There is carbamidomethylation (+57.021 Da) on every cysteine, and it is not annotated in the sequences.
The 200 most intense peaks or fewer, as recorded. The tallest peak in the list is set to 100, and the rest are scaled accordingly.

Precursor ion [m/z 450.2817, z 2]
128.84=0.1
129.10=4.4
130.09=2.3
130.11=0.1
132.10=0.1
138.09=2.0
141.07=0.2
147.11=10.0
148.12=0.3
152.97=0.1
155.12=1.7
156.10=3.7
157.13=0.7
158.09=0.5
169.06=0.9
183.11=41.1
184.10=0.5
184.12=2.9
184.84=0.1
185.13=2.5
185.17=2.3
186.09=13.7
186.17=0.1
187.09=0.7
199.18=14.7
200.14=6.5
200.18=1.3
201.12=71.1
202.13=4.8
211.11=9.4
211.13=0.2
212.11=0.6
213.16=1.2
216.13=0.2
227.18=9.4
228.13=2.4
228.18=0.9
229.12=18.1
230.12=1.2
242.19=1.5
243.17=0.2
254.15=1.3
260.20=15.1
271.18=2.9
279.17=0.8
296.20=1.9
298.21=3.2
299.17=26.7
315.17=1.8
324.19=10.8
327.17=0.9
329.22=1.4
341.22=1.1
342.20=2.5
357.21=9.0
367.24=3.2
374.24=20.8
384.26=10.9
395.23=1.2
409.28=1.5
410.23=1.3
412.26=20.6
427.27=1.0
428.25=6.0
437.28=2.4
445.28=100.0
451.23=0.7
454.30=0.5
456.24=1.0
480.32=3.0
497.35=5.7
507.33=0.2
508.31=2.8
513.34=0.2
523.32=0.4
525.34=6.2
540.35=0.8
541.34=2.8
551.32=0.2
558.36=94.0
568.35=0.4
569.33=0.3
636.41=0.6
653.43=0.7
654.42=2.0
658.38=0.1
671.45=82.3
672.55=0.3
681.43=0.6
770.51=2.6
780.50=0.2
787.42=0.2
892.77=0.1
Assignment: EVLLANIK
Conf.: 99%
Close rivals: none in contention
Modified residues: none | Formula: C41H74N10O12 | Calculated monoisotopic mass: 898.5488 Da | Error: +0.1 ppm | Matched intensity: 85% | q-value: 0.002
Annotated peaks: 129.10 (y1-H2O); 130.09 (y1-NH3); 130.11 (y1-H2O iso1); 147.11 (y1); 148.12 (y1 iso1); 157.13 (internal LA-CO); 158.09 (internal AN-CO); 185.13 (internal LA); 185.17 (internal VL-CO); 186.09 (internal AN); 186.17 (internal VL-CO iso1); 187.09 (internal AN iso1); 199.18 (internal LL-CO); 200.14 (internal NI-CO); 200.18 (internal LL-CO iso1); 201.12 (a2); 202.13 (a2 iso1); 211.11 (b2-H2O); 212.11 (b2-H2O iso1); 213.16 (internal VL); 227.18 (internal LL); 228.13 (internal NI); 228.18 (internal LL iso1); 229.12 (b2); 230.12 (b2 iso1); 242.19 (y2-H2O); 243.17 (y2-NH3); 260.20 (y2); 298.21 (internal LLA); 299.17 (internal LAN); 324.19 (b3-H2O); 342.20 (b3); 357.21 (y3-NH3); 374.24 (y3); 412.26 (internal LLAN); 427.27 (y4-H2O); 428.25 (y4-NH3); 437.28 (b4-H2O); 445.28 (y4); 508.31 (b5-H2O); 541.34 (y5-NH3); 558.36 (y5); 654.42 (y6-NH3); 671.45 (y6); 770.51 (y7)

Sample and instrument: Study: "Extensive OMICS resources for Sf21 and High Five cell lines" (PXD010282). Species in the dataset: Spodoptera frugiperda and Trichoplusia ni. Experimental condition: strain: High Five; material: cells; extract: tryptic peptides, high pH reversed-phase prefractionated; method: MaxQuant Andromeda peak list, HCD FTMS. Enzymatic digestion was performed using trypsin. Multiply charged fragments may be listed at their singly charged m/z, since the data were charge-deconvoluted.